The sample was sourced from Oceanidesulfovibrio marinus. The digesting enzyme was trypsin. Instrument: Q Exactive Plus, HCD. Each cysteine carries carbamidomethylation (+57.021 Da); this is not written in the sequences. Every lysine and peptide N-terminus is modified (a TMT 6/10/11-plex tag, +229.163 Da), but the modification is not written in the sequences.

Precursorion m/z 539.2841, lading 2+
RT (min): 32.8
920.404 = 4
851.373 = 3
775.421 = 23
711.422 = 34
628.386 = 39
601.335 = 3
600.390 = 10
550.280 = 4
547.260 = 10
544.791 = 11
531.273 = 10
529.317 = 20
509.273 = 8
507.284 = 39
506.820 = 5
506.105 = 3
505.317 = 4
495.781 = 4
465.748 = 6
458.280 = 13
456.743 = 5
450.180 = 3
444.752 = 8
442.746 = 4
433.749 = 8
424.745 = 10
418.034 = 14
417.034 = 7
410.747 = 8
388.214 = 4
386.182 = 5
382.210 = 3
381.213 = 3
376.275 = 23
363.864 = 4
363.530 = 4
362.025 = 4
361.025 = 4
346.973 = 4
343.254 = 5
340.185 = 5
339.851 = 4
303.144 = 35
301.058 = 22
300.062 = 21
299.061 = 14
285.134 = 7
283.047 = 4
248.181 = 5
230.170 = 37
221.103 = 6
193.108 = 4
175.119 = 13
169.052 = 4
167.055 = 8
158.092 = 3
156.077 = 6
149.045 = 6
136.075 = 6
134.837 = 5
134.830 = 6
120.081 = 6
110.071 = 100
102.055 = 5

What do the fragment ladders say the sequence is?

Taking the precursor at m/z 539.2841 with its charge of 2+, we get a neutral mass of 1076.554 Da.

b-ion series, N-terminus onward, starting at 1.007 (a proton):
b1 343.254: +342.247 = L/I with the terminal +229.16
b2 458.280: +115.026 = D
b3 529.317: +71.037 = A
b4 628.386: +99.069 = V
b5 775.421: +147.035 = M(+15.99)
Last b ion to MH+ minus water: 284.13 = a gap, perhaps F + H

Result: LDAVM[Oxidation](284.13 Da), incomplete where a mass is shown. I and L are not distinguished.

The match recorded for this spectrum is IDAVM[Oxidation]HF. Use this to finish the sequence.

HF weighs 284.127, for the gap of 284.13.
Whole peptide: calculated 1076.553 Da, measured 1076.554.

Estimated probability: 99%
Annotated peaks: [(303.144, "y(2)"), (450.180, "y(3)"), (343.254, "b(1)"), (458.280, "b(2)"), (529.317, "b(3)"), (628.386, "b(4)"), (775.421, "b(5)"), (456.743, "b(6) 2+"), (285.134, "y(2)-H2O"), (386.182, "y(3)-CH4SO"), (711.422, "b(5)-CH4SO"), (600.390, "a(4)"), (507.284, "parent-CH4SO 2+"), (110.071, "imm. H"), (120.081, "imm. F"), (230.170, "intact tag")]